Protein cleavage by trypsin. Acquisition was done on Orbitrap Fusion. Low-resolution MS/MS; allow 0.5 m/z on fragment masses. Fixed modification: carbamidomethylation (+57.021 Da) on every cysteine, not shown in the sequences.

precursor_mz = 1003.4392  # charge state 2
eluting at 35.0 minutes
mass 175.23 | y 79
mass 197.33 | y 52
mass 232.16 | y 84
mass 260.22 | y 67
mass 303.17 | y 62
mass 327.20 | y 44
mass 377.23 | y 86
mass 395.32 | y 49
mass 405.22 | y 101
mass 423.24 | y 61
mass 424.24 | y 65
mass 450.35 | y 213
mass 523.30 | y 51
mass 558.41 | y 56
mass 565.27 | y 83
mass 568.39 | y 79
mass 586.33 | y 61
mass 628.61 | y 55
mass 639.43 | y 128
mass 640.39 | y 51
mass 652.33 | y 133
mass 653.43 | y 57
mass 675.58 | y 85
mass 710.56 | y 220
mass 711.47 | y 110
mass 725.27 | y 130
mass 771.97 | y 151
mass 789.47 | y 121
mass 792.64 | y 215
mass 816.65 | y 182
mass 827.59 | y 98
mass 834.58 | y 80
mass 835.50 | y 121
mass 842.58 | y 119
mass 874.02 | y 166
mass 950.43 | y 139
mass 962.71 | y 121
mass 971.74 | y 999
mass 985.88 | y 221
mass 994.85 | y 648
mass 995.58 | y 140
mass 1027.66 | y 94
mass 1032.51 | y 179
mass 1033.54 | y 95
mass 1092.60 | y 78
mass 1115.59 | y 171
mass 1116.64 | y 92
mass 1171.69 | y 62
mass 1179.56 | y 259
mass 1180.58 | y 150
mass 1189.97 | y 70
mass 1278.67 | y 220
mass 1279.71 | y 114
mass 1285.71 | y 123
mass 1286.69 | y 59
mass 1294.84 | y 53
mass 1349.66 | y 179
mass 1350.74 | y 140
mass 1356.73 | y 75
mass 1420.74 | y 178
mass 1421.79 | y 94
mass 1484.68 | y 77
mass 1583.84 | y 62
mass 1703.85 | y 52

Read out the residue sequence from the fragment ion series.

The precursor ion (m/z 1003.4392, charge 2+) has a neutral mass of 2004.864 Da.

Reading the y ions from the C-terminus, with water plus a proton (19.018) as the start:
y1 175.23: +156.21 = R
y 303.17: +127.94 = maybe K/Q, or A + G; order not shown
y 450.35: +147.18 = F
y 565.27: +114.92 = D
y 652.33: +87.06 = S
y 789.47: +137.14 = H
y 1032.51: +243.04 = maybe D + K/Q, or E + N, or G + W, or R + S; order not shown
y 1179.56: +147.05 = a mass that would fit F, or M(+15.99)
y 1278.67: +99.11 = V
y 1349.66: +70.99 = A
y 1420.74: +71.08 = A
y 1583.84: +163.10 = Y
Final y -> MH+: 422.03 = an unread stretch

b ladder (N-terminus first), start = proton (1.007):
b 260.22: +259.21 = maybe C(+57.02) + V, or K/Q + M; order not shown
b 423.24: +163.02 = Y
b 586.33: +163.09 = Y
b 827.59: +241.26 = maybe K/Q + L/I; order not shown
b 1703.85: +876.26 = an unread stretch
Spacing between the final b ion and MH+ minus water: 284.01 = maybe F + H, or H + M(+15.99), or K/Q + R; order not shown

Result: [259.21]YYAAV[147.05][243.04]HSDF[127.94]R, incomplete where a mass is shown.

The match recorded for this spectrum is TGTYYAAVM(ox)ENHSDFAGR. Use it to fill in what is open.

Gap 259.21 -> TGT (259.117)
Gap 147.05 -> M(ox) (147.035)
Gap 243.04 -> EN (243.086)
Gap 127.94 -> AG (128.059)
Total: 2004.864 Da calculated, 2004.864 Da from the precursor.

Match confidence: secure, 99%
Peak identities: 175.23 = y1; 303.17 = y3; 450.35 = y4; 565.27 = y5; 652.33 = y6; 789.47 = y7; 1032.51 = y9; 1179.56 = y10; 1278.67 = y11; 1349.66 = y12; 675.58 = y12 2+; 1420.74 = y13; 1583.84 = y14; 792.64 = y14 2+; 874.02 = y15 2+; 260.22 = b3; 423.24 = b4; 586.33 = b5; 827.59 = b8; 1703.85 = b15; 405.22 = b4-H2O; 568.39 = b5-H2O; 639.43 = b6-H2O; 395.32 = a4; 558.41 = a5; 232.16 = a3 or y2; 994.85 = p-H2O 2+; 640.39 = b6-H2O isotope; 653.43 = y6 isotope; 1033.54 = y9 isotope; 1180.58 = y10 isotope; 1279.71 = y11 isotope; 1350.74 = y12 isotope; 1421.79 = y13 isotope